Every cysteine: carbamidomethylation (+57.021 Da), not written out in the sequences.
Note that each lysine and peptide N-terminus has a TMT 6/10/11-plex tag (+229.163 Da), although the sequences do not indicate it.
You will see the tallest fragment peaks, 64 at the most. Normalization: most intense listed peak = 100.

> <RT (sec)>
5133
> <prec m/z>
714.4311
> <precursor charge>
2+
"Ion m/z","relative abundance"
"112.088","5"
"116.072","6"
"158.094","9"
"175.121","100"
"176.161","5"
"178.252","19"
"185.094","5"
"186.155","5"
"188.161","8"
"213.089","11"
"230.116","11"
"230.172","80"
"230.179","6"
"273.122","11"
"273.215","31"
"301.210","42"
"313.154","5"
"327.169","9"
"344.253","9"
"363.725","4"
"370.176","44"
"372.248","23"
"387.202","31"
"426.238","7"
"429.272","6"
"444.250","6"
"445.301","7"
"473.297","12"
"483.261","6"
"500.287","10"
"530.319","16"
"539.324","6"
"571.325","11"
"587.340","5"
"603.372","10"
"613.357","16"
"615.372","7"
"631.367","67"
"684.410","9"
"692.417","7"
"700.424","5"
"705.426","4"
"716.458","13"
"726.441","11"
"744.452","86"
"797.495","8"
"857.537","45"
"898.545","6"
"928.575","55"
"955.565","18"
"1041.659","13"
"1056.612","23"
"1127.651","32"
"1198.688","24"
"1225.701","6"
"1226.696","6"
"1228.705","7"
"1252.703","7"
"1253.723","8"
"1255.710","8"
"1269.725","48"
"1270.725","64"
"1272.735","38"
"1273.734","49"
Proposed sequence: AATGTIIALPDR [secure, 99%]
Calculated monoisotopic mass: 1426.8347 Da | Precursor error: +9.1 ppm | Matched intensity: 70% | Organism: Desulfitobacterium hafniense | Neutral mass: 1426.848 Da | Order not shown by the fragments: P10-D11
Marked peaks:
175.121: y1
387.202: y3
500.287: y4
571.325: y5
684.410: y6
797.495: y7
898.545: y8
955.565: y9
1056.612: y10
1127.651: y11
301.210: b1
372.248: b2
473.297: b3
530.319: b4
631.367: b5
744.452: b6
857.537: b7
928.575: b8
1041.659: b9
158.094: y1-NH3
273.122: y2-NH3
370.176: y3-NH3
483.261: y4-NH3
613.357: b5-H2O
726.441: b6-H2O
273.215: a1
344.253: a2
445.301: a3
603.372: a5
716.458: a6
705.426: precursor-H2O++
185.094: int. PD-CO
213.089: int. PD
230.116: int. ATG
112.088: immonium R-NH3
230.172: intact tag

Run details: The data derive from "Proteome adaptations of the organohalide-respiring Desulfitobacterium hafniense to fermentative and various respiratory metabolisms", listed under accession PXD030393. The sample is from Desulfitobacterium hafniense DCB-2. The sample: strain: DCB-2; material: cells; extract: OFF-Gel peptide fraction; fraction: 06. Proteins were cut into peptides with trypsin. Run on Orbitrap Fusion Lumos, fragmented with HCD.